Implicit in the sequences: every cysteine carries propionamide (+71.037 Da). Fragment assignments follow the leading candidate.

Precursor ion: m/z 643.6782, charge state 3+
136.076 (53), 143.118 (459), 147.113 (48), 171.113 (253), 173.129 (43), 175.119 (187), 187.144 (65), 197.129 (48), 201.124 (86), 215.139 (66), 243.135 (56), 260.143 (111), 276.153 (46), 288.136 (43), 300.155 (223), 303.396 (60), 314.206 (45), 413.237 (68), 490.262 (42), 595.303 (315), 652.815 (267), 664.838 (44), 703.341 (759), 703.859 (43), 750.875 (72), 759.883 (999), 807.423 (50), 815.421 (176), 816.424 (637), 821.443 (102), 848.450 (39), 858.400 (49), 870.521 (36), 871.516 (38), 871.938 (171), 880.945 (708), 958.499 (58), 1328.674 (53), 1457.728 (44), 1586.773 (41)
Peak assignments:
- 147.11: y1+
- 276.15: y2+
- 821.44: y7+
- 958.50: y8+
- 1328.67: y11+
- 664.84: y11++
- 288.14: b2+
- 260.14: a2+
ID: LCSLLLQEHFGEIVEK - highly likely, 90%
PTMs: only the fixed ones
Matched intensity: 8%
Cleavages seen: 6 of 15
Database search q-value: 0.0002
Protein: DNA-directed RNA polymerase III subunit RPC3 (POLR3C, Q9BUI4)
Protein positions: 8-23
Order taken from the database: L1-C2, S3-L5, L6-E8, F10-V14

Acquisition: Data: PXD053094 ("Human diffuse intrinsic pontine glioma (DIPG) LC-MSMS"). Source organism: Homo sapiens. Proteins were cut into peptides with trypsin. Instrument: Q Exactive HF; fragmentation: HCD.